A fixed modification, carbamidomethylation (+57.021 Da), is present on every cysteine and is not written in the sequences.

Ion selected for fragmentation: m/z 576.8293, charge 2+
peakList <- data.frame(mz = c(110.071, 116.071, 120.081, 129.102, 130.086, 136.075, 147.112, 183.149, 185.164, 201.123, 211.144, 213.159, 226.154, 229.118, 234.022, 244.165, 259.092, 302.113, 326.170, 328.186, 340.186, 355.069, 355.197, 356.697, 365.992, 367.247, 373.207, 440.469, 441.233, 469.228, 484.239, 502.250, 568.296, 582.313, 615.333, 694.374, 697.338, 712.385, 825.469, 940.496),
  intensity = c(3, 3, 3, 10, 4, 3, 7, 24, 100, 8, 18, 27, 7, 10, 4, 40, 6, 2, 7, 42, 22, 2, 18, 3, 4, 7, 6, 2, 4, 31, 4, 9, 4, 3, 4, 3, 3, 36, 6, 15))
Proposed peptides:
1. VIDLPIEEPK, very high
Mods: none; Elemental formula: C53H89N11O17; Error: +0.2 ppm; Bonds covered: 8 of 9; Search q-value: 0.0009; Order not shown by the fragments: V1-I2
Peaks accounted for: 147.112 (y1 +K), 244.165 (y2 +P), 373.207 (y3 +E), 502.250 (y4 +E), 615.333 (y5 +I), 712.385 (y6 +P), 356.697 (y6++), 825.469 (y7 +L), 940.496 (y8 +D), 213.159 (b2 +VI), 328.186 (b3 +D), 129.102 (y1-H2O), 130.086 (y1-NH3), 226.154 (y2-H2O), 355.197 (y3-H2O), 484.239 (y4-H2O), 694.374 (y6-H2O), 185.164 (a2), 183.149 (internal LP-CO), 201.123 (internal ID-CO), 211.144 (internal LP), 229.118 (internal ID), 259.092 (internal EE), 326.170 (internal DLP), 340.186 (internal PIE), 469.228 (internal PIEE)

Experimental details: The sample was sourced from Rattus norvegicus. Recorded for this sample: method: nanoLC-MS/MS, data-dependent acquisition, label-free. Enzyme: trypsin.